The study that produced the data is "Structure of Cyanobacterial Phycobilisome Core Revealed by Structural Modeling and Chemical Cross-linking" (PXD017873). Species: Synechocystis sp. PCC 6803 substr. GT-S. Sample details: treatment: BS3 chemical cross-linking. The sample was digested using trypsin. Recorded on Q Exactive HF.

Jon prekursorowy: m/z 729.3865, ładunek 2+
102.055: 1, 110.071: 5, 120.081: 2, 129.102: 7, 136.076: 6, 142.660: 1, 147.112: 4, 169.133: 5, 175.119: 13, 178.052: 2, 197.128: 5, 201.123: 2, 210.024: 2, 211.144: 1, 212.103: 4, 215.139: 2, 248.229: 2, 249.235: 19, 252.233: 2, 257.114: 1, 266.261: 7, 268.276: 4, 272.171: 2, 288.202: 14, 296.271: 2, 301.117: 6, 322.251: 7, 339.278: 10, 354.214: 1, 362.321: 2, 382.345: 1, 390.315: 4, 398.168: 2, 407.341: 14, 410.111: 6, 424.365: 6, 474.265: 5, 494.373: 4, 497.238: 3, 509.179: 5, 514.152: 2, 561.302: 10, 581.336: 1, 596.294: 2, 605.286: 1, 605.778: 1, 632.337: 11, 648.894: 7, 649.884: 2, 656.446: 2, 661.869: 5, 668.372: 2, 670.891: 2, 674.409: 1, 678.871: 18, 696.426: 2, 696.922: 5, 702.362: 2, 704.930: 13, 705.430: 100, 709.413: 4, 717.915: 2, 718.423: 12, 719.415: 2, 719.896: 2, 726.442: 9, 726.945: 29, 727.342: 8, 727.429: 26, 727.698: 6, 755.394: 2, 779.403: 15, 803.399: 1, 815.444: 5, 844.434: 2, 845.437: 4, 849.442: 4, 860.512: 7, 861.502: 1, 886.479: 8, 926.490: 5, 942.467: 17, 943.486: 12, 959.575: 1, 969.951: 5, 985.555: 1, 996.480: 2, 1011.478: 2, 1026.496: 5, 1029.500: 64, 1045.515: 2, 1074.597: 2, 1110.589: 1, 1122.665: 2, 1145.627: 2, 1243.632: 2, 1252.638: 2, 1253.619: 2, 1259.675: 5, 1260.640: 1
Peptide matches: {"ITEEVALEMAPVR": "90%"}
Molecular formula: C63H108N16O21S
Mass error: -0.8 ppm
Share of listed intensity explained: 6%
Cleavages seen: 6 of 12
Observed mass: 1456.758 Da
Stretches of unproven order: I1-T2, E8-V12
Peaks accounted for: 175.119: y1 | 886.479: y8 | 197.128: b2-H2O | 815.444: y7 | 702.362: y6 | 1243.632: y11 | 215.139: b2 | 354.214: y3-NH3 | 102.055: immonium E | 985.555: y9